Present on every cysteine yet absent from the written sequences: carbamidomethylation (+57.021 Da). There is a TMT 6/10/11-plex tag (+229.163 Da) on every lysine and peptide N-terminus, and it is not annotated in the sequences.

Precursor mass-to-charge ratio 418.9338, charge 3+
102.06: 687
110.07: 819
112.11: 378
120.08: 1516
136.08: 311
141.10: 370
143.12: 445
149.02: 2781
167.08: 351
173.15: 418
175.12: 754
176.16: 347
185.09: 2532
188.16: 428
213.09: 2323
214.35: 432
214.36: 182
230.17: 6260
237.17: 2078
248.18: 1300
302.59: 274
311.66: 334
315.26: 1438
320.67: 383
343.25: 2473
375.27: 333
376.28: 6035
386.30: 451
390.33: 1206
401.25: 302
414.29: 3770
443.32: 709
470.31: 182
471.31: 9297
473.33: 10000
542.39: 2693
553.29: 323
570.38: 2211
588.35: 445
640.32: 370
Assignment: LAGVPDPK
Confidence: 99%
Modified residues: only the fixed ones
Monoisotopic mass: 1253.7749 Da
Error: +3.7 ppm
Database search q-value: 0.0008
Stretches of unproven order: none
Labelled peaks:
mz,ion
376.28,y1
473.33,y2
237.17,y2(2+)
588.35,y3
343.25,b1
414.29,b2
471.31,b3
570.38,b4
315.26,a1
386.30,a2
443.32,a3
542.39,a4
185.09,int PD-28
213.09,int PD
230.17,whole tag

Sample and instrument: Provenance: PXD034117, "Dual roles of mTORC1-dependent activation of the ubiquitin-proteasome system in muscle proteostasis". Biological source: Mus musculus. Sample conditions: material: skeletal muscle. The peptides result from digestion with trypsin. The instrument was Q Exactive HF.